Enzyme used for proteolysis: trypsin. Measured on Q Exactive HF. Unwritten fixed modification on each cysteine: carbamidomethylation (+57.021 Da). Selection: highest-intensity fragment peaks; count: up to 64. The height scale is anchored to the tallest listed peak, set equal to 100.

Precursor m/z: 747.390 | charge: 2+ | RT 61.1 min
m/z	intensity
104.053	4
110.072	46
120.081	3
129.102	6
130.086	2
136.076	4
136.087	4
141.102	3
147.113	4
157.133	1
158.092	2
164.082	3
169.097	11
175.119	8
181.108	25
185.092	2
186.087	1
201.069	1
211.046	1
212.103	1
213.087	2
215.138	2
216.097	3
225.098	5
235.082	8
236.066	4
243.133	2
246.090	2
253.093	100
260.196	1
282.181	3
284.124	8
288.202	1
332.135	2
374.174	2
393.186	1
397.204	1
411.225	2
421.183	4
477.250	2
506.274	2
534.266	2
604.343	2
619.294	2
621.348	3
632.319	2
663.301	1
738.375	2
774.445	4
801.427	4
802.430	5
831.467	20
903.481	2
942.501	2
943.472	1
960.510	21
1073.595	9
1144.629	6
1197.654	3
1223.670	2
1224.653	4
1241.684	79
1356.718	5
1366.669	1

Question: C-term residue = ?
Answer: That is arginine (R).

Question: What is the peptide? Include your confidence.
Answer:
1) HDPAIEGGLTNTLR [secure, 99%]

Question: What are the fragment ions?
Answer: 110.072 Imm-H, 141.102 internal-PA-CO, 158.092 y1-NH3, 169.097 internal-PA, 175.119 y1, 185.092 internal-DP-CO, 213.087 internal-DP, 215.138 internal-LT, 216.097 internal-TN, 225.098 a2, 235.082 b2-H2O, 243.133 internal-IE, 253.093 b2, 282.181 internal-PAI, 284.124 internal-DPA, 288.202 y2, 332.135 b3-H2O, 393.186 a4, 411.225 internal-PAIE, 421.183 b4, 506.274 a5, 534.266 b5, 604.343 y5, 621.348 y12^2+, 774.445 y7, 831.467 y8, 942.501 y9-H2O, 960.510 y9, 1073.595 y10, 1144.629 y11, 1223.670 y12-H2O, 1224.653 y12-NH3, 1241.684 y12, 1356.718 y13

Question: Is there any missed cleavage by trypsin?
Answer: No, none.